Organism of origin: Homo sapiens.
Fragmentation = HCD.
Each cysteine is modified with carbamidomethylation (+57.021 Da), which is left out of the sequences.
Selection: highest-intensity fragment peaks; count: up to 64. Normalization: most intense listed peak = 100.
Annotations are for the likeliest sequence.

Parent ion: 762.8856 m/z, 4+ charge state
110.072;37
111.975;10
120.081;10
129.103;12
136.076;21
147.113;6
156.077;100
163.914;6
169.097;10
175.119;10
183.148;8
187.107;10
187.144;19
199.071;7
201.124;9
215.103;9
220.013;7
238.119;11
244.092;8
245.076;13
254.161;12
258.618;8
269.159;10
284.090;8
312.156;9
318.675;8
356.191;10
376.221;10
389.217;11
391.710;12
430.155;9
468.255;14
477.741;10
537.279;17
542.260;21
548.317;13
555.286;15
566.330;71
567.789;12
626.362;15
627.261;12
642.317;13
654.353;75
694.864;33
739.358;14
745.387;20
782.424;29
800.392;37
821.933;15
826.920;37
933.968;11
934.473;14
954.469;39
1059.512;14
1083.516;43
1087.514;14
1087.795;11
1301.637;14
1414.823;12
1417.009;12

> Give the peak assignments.
156.08 = y1 +H | 269.16 = y2 +I | 356.19 = y3 +S | 566.33 = y5 +PL | 694.86 = y12^2 | 745.39 = y13^2 +T | 826.92 = y14^2 +Y | 933.97 = y16^2 +TL | 254.16 = b2 +RP | 468.26 = b4 +DV | 555.29 = b5 +S | 654.35 = b6 +V | 782.42 = b7 +Q | 391.71 = b7^2 | 954.47 = b9 +GD | 477.74 = b9^2 | 1083.52 = b10 +E | 542.26 = b10^2 | 642.32 = b12^2 +VT | 548.32 = y5-18 | 537.28 = b5-18 | 318.68 = b6-18^2 | 626.36 = a6 | 169.10 = int(VS-18) | 187.11 = int(VS) | 201.12 = int(VT) | 215.10 = int(DV) | 245.08 = int(DE) | 312.16 = int(PDV) | 430.16 = int(QGDE) | 110.07 = immonium H | 136.08 = immonium Y | 934.47 = y16^2 M+1

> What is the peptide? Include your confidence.
RPDVSVQGDEVTLYTPEERDPVPLSIH - near certain, 99%

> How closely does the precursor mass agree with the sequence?
Error in ppm: -2.2 (calculated m/z 762.8873).

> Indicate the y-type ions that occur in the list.
y1, y2, y3, y5, y12, y13, y14 and y16.

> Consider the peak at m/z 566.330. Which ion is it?
That's y5 at m/z 566.330, in other words the last 5 residues (PLSIH), charge 1+.

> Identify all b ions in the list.
b2, b4, b5, b6, b7, b9, b10 and b12.